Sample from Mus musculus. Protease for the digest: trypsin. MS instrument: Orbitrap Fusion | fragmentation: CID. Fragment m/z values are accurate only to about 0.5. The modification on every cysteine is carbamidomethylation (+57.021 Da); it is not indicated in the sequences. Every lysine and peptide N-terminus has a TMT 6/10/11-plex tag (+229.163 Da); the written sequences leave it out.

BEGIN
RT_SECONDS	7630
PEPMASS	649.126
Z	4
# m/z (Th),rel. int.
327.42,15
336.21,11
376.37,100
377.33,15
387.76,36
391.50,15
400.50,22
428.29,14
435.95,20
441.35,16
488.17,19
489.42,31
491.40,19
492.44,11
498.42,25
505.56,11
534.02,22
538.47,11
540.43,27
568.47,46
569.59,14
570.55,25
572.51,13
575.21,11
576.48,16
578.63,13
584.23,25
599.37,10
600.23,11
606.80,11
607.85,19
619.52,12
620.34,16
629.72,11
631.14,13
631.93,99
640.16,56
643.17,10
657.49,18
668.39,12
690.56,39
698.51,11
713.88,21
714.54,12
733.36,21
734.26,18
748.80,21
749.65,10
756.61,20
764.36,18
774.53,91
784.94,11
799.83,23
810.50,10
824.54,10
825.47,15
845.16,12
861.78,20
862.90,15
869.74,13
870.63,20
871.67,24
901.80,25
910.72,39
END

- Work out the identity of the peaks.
  376.37 (y1+), 489.42 (y2+), 576.48 (y3+), 774.53 (y5+), 387.76 (y5++), 657.49 (y10++), 568.47 (b4+), 690.56 (b12++), 910.72 (b16++), 631.93 (b11-H2O++), 377.33 (y1+ iso1), 569.59 (b4+ iso1)

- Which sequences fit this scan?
  APVAPSNEATIVPTEIPTSLK (99%)

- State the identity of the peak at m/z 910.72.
  m/z 910.72 = b16++; the first 16 residues (APVAPSNEATIVPTEI), charge 2+.

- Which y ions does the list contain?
  y1, y2, y3, y5 and y10.

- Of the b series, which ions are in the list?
  b4, b12 and b16.

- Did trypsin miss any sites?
  Zero missed sites.